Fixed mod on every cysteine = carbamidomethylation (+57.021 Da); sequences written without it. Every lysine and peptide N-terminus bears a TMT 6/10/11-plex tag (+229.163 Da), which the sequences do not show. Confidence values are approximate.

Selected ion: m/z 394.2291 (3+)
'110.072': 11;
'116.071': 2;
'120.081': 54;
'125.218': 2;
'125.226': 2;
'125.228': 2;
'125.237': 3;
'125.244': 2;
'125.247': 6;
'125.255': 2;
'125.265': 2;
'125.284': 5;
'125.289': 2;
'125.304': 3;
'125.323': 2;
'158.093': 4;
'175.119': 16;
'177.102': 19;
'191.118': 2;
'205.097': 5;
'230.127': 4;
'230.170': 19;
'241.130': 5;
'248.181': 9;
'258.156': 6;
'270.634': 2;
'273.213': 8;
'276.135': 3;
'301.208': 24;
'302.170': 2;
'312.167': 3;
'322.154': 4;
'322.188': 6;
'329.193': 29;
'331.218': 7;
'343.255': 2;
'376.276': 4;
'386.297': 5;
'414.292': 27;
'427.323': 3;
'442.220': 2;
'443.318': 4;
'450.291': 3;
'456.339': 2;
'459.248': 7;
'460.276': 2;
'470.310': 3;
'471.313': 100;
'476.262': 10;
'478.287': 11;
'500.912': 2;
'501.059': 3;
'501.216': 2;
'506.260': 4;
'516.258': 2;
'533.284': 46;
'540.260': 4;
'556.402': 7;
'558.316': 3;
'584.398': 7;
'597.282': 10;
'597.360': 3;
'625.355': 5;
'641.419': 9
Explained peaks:
ion	m/z
y1+ +R	175.119
y2+ +M[Oxidation]	322.154
y4+ +FA	540.260
y4++	270.634
y5+ +G	597.282
b1+ +A	301.208
b2+ +L	414.292
b3+ +G	471.313
b4+ +I	584.398
b5+ +G	641.419
y1-NH3+	158.093
y2-CH4SO+	258.156
y3-CH4SO+	329.193
y4-CH4SO+	476.262
y5-CH4SO+	533.284
a1+	273.213
a2+	386.297
a3+	443.318
a4+	556.402
internal-GF-CO	177.102
internal-GF	205.097
internal-GFA	276.135
Imm-F	120.081
tag ion	230.170
Proposed peptide: ALGIGFAM[Oxidation]R
P(correct): 0.99
Elemental formula: C50[13C]4H90N13[15N]O13S
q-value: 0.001
Protein: Fatty acid binding protein 3, muscle and heart (FABP3, A0A8C5F6V2)
Species: Gadus morhua
Measured neutral mass: 1179.665 Da

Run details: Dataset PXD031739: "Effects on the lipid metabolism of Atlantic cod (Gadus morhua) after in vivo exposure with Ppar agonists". Species sampled: Gadus morhua. Sample details: material: liver. Protein cleavage by trypsin. Instrument used: Q Exactive. Fragmentation used: HCD.